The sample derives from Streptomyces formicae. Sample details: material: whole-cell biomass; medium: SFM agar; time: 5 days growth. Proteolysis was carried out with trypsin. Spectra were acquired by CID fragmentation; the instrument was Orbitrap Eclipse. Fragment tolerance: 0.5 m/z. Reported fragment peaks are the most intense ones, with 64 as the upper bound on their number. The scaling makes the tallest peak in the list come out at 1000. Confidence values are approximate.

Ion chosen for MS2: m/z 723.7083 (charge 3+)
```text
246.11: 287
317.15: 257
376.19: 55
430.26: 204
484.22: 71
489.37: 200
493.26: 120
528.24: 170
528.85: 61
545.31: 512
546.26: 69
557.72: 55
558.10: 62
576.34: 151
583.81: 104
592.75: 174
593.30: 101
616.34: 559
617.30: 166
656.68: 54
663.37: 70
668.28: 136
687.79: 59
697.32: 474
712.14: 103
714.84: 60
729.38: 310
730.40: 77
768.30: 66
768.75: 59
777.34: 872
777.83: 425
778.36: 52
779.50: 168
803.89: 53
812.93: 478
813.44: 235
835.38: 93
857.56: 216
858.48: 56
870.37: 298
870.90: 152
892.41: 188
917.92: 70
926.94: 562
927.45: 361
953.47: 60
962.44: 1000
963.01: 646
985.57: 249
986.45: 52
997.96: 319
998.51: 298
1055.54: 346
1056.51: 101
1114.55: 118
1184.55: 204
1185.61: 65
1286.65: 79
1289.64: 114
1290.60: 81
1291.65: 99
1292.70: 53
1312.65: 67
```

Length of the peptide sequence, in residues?
Residues: 18.

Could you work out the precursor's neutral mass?
In daltons, 2168.103, from (m/z − 1.00728) × 3.

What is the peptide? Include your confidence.
1) (+304.21)-AISSGDGYEQQLADLAAR [0.99]

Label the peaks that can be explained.
246.11: y2
317.15: y3
376.19: b1
430.26: y4
484.22: y9-H2O^2
489.37: b2
493.26: y9^2
528.24: y5-NH3 or b8^2
545.31: y5
546.26: y5+i
557.72: y10^2
576.34: b3
583.81: b9-H2O^2
592.75: b9^2
616.34: y6
617.30: y6+i
663.37: b4
668.28: y12^2
729.38: y7
730.40: y7+i
768.30: b12-H2O^2
777.34: b12^2
803.89: b13-H2O^2
812.93: b13^2
835.38: b6
857.56: y8
858.48: y8+i
870.37: b14^2
892.41: b7
917.92: b15-H2O^2
926.94: b15^2
953.47: b16-H2O^2
962.44: b16^2
985.57: y9
986.45: y9+i
997.96: b17^2
1055.54: b8
1056.51: b8+i
1114.55: y10
1184.55: b9
1185.61: b9+i
1312.65: b10

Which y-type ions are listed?
y2, y3, y4, y5, y6, y7, y8, y9, y10 and y12.

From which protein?
Transaldolase (tal, A0ABY3WP37), residues 52 to 69.